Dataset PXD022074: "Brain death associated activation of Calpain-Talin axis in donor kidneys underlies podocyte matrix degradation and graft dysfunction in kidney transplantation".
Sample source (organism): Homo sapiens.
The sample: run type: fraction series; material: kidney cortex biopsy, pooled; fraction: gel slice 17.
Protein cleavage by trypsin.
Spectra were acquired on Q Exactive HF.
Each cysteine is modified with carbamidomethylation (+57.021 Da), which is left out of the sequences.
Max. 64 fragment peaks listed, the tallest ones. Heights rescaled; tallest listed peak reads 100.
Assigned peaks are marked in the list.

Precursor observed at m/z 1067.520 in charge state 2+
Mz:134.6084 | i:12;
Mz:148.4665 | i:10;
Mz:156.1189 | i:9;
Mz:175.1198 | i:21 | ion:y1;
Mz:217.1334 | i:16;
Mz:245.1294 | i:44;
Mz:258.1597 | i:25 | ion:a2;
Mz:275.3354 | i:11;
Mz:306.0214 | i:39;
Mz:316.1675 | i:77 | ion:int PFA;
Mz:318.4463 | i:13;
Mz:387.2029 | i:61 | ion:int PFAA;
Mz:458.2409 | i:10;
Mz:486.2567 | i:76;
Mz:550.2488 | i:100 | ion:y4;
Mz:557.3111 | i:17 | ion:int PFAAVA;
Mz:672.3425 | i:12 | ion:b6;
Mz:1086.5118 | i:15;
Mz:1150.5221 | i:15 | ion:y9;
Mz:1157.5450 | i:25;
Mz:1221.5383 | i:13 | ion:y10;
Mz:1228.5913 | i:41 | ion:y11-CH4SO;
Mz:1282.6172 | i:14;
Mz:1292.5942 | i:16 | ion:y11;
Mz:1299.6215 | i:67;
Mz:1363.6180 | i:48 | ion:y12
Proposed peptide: WVPFAAVAAANCVNIPM(+15.99)MR
Posterior probability: 0.45
Other possibilities: WVPFAAVAAANCVNIPMM(+15.99)R (0.45)
From protein: Sideroflexin-2 (SFXN2, Q96NB2) | Precursor neutral mass: 2133.025 Da